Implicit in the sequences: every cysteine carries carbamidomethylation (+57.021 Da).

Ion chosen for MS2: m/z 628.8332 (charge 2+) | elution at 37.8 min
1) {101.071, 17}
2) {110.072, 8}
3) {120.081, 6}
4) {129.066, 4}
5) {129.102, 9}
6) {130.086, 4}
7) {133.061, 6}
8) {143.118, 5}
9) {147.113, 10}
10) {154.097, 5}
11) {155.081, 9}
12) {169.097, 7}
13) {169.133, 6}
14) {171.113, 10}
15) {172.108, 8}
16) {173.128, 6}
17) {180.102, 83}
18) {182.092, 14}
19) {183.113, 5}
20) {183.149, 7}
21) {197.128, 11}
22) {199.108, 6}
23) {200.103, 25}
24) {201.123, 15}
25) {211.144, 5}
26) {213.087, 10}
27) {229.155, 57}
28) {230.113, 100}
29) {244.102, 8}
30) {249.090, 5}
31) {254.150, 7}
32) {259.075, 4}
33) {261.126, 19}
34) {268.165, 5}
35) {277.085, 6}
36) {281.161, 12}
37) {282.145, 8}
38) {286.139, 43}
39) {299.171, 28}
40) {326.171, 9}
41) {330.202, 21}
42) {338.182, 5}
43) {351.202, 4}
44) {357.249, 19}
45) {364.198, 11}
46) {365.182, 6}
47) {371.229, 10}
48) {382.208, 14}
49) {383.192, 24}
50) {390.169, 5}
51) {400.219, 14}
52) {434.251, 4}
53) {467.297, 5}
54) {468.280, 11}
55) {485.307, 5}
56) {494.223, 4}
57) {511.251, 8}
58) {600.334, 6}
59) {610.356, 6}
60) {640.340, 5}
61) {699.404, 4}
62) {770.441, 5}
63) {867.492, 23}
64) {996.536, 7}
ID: LM(ox)EPAVDQPLK
Certainty: probable, 90%
Runners-up: none close
Modified residues: oxidation on M2
Molecular formula: C55H93N13O18S
Precursor error: +2.9 ppm
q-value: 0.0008
Annotation: 147.113 is y1 | 357.249 is y3 | 485.307 is y4 | 600.334 is y5 | 699.404 is y6 | 770.441 is y7 | 867.492 is y8 | 434.251 is y8++ | 996.536 is y9 | 261.126 is b2 | 390.169 is b3 | 129.102 is y1-H2O | 130.086 is y1-NH3 | 467.297 is y4-H2O | 468.280 is y4-NH3 | 197.128 is b2-CH4SO | 326.171 is b3-CH4SO | 101.071 is imm(Q)

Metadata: The sample was prepared from Synechococcus elongatus PCC 7942 = FACHB-805. Recorded for this sample: strain: PCC 7942; material: isolated thylakoid membranes; genotype: wild type; medium: BG11; treatment: growth light (40 µmol photons m-2 s-1); time: 14 days. Cleaved with trypsin. For these measurements the instrument was Q Exactive.